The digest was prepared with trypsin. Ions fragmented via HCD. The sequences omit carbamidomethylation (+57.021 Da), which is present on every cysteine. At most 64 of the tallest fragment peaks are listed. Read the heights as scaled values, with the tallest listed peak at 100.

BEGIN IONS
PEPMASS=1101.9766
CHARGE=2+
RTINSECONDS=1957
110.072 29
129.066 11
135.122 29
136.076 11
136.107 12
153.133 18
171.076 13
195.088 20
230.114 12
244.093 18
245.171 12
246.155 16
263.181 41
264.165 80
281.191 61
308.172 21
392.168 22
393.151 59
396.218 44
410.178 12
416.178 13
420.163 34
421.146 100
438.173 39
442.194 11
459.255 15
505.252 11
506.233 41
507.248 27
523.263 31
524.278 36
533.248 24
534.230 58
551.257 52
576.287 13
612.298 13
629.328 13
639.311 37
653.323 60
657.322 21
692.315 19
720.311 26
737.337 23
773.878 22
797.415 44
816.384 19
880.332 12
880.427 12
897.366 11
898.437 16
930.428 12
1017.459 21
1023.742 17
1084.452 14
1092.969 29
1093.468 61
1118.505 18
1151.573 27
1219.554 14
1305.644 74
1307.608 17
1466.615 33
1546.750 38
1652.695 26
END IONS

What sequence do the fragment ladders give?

For the precursor at m/z 1101.9766 in charge state 2+, the neutral mass is 2201.939 Da.

y ladder from the C-terminus, baseline water + proton = 19.018:
y1 153.133: +134.115 = K(+6.02)
y2 281.191: +128.058 = Q
y3 396.218: +115.027 = D
y4 524.278: +128.060 = Q
y5 653.323: +129.045 = E
y6 816.384: +163.061 = Y
y7 930.428: +114.044 = N
y8 1017.459: +87.031 = S
y9 1118.505: +101.046 = T
y10 1219.554: +101.049 = T
y12 1466.615: +247.061 = maybe C(+57.02) + S; order not shown
y13 1652.695: +186.080 = W
From the last y ion up to MH+: 550.25 = an unresolved gap

The b series goes from the N-terminus, and its starting value is a proton (1.007):
b2 244.093: +243.086 = maybe D + Q, or E + N, or G + W; order not shown
b4 438.173: +194.080 = maybe G + H; order not shown
b5 551.257: +113.084 = L/I
b6 737.337: +186.080 = W
b7 897.366: +160.029 = C(+57.02)

The complement of y 1219.554 lies 87.03 from b 897.366: S

That gives <243.086><194.080>LWCSTTSNYEQDQK(+6.02); these steps do not settle the rest. Read L as L or I.

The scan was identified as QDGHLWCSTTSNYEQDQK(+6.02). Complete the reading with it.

243.086: QD, 243.086 by calculation
194.080: GH, 194.080 by calculation
Total: 2201.938 Da calculated, 2201.939 Da from the precursor.

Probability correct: 99%
Fragment annotation: 110.072: immonium H; 135.122: y1-H2O; 136.076: immonium Y; 136.107: y1-NH3; 153.133: y1; 195.088: GH internal; 244.093: b2; 263.181: y2-H2O; 264.165: y2-NH3; 281.191: y2; 308.172: GHL internal; 396.218: y3; 410.178: a4; 420.163: b4-H2O; 421.146: b4-NH3; 438.173: b4; 507.248: y4-NH3; 523.263: a5; 524.278: y4; 533.248: b5-H2O; 534.230: b5-NH3; 551.257: b5; 653.323: y5; 720.311: b6-NH3; 737.337: b6; 816.384: y6; 897.366: b7; 930.428: y7; 1017.459: y8; 1092.969: prec-H2O²⁺; 1093.468: prec-NH3²⁺; 1118.505: y9; 1219.554: y10; 1466.615: y12; 1652.695: y13